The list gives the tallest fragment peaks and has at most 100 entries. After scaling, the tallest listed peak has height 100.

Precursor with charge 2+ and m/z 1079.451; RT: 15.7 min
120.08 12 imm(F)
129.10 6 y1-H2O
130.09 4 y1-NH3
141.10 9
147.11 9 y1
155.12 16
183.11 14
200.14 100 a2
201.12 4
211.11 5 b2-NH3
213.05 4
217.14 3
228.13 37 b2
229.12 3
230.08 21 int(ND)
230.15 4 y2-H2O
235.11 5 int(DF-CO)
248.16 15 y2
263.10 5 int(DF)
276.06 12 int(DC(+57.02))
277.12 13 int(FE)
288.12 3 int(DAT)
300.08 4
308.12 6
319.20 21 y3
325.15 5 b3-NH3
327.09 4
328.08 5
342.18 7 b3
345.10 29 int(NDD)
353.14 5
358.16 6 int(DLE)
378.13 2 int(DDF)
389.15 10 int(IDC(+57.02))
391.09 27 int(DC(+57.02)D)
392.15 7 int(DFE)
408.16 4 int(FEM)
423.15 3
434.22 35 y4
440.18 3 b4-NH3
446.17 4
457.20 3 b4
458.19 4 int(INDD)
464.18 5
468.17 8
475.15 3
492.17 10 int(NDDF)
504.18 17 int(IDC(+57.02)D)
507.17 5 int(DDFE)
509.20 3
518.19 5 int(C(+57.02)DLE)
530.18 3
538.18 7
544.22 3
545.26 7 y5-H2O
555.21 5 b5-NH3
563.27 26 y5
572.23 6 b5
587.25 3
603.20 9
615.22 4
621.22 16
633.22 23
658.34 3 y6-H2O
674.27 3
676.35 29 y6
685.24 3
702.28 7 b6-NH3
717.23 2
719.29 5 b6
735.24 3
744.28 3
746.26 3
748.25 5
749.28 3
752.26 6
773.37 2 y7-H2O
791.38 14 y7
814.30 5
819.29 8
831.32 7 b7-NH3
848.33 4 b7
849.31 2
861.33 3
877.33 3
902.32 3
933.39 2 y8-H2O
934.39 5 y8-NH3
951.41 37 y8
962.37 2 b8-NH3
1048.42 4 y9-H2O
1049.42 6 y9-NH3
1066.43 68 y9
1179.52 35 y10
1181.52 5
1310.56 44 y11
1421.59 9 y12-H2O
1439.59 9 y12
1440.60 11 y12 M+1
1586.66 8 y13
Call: NINDDFEMIDC(+57.02)DLEDATK
Confidence: almost certain
Calculated mass: 2156.8878 Da
Intensity explained: 78%
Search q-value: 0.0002
Measured neutral mass: 2156.887 Da

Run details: Proteins were cut into peptides with trypsin. Instrument: Orbitrap Fusion Lumos.